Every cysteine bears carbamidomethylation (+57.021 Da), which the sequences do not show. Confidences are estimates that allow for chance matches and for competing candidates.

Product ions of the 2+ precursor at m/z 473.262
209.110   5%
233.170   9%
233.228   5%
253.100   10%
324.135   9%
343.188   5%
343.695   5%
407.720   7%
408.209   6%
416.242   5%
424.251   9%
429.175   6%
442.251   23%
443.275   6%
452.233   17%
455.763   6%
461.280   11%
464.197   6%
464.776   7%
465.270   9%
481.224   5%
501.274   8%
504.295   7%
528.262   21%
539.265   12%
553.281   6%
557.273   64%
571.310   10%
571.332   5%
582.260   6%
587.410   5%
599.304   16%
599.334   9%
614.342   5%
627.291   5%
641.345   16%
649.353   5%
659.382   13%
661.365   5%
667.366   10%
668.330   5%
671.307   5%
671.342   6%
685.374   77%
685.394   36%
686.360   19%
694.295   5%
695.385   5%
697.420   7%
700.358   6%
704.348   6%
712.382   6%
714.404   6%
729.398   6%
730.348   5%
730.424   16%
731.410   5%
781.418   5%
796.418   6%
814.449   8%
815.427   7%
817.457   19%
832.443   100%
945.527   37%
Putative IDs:
  IFKDHASK 98%
Elemental formula: C43H68N12O12 | Matched intensity: 50% | Cleavages seen: 6 of 7 | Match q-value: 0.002 | Observed mass: 944.509 Da | Stretches of unproven order: S7-K8
Marked peaks: y4 = 442.251, y5 = 557.273, y6 = 685.374, y6^2 = 343.188, y7 = 832.443, b5 = 641.345, b6 = 712.382, y5-H2O = 539.265, y6-H2O = 667.366, y7-H2O^2 = 407.720, y7-NH3^2 = 408.209, a2 = 233.170, parent = 945.527, int. DHA = 324.135, int. FKDH = 528.262

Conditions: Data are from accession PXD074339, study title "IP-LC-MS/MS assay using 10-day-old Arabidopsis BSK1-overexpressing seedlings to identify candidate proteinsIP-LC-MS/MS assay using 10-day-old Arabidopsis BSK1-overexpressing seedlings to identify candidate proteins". organism=Arabidopsis thaliana. The study seeks proteins that interact with the kinase BSK1 in Arabidopsis. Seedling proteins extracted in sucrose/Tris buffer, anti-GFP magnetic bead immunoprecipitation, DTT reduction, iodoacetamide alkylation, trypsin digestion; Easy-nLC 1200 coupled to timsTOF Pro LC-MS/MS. Experimental condition: material: seedlings; time: 10 days; extract: anti-GFP immunoprecipitation. Cleaved with trypsin. Data were collected with CID fragmentation on timsTOF Pro.